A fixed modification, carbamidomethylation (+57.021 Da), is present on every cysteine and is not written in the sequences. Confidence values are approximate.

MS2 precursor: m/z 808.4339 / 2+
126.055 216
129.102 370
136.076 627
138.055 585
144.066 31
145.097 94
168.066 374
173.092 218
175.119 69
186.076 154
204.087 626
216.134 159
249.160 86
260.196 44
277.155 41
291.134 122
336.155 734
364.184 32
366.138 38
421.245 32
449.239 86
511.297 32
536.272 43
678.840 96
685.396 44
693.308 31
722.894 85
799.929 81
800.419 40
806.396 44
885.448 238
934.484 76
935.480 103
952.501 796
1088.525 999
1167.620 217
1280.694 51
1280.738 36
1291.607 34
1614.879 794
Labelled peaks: 260.196 (y2 +LK); 511.297 (y4 +NH); 952.501 (y8); 1167.620 (y10 +SK); 1280.694 (y11 +I); 173.092 (b2 +TA); 336.155 (b3 +Y); 449.239 (b4 +I); 536.272 (b5 +S); 678.840 (b12++); 129.102 (y1-H2O); 934.484 (y8-H2O); 935.480 (y8-NH3); 1088.525 (b10-NH3); 145.097 (a2); 421.245 (a4); 799.929 (precursor-NH3++); 216.134 (internal-SK); 249.160 (internal-YI-CO); 277.155 (internal-YI); 364.184 (internal-YIS); 693.308 (internal-PTWGNH); 136.076 (imm Y)
Proposed sequence: TAYISKPTWGNHLK
Reliability: high
Formula: C75H114N20O20
Mass error: +0.9 ppm
Bonds covered: 7 of 13
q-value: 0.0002
From protein: Aspartate aminotransferase (NEMVEDRAFT_v1g246662, A7SPW2)
Position in protein: 131-144

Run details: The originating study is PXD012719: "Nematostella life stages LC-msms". The sample was taken from Nematostella vectensis. Digestion: trypsin. The experiment used Q Exactive as its mass spectrometer. Fragment m/z values are singly charged equivalents where a charge could be assigned, and as recorded otherwise.